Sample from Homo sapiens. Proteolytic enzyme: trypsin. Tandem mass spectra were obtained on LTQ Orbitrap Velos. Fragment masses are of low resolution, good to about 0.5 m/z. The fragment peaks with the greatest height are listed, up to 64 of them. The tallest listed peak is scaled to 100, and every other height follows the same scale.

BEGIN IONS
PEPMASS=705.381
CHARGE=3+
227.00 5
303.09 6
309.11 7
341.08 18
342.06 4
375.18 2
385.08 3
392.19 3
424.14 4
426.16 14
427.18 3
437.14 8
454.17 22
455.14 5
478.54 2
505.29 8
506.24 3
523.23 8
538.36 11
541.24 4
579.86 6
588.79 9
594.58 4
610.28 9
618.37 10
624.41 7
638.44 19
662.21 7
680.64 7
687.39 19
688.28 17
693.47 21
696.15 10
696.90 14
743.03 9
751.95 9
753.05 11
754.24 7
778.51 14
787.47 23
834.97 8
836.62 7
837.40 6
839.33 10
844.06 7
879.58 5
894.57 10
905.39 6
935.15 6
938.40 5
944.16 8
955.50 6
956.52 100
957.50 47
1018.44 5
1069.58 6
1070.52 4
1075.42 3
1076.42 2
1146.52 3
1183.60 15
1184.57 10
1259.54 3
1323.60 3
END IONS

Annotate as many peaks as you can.
ion	m/z
y2	309.11
y3	424.14
y4	523.23
y5	610.28
y8	839.33
y11++	588.79
y12++	624.41
y15++	751.95
y17++	844.06
y18++	879.58
y19++	944.16
b6	541.24
b11	938.40
b12	1075.42
b12++	538.36
b14++	638.44
b17++	753.05
y4-H2O	505.29
y15-H2O++	743.03
y16-H2O++	778.51
y17-H2O++	834.97
b20-H2O++	894.57
b16-H2O++ or y6-H2O	693.47
y16++ or b18-H2O++	787.47
b12 isotope	1076.42

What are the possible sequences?
* GAVEALAAALAHISGATSVDQR(+6)	0.99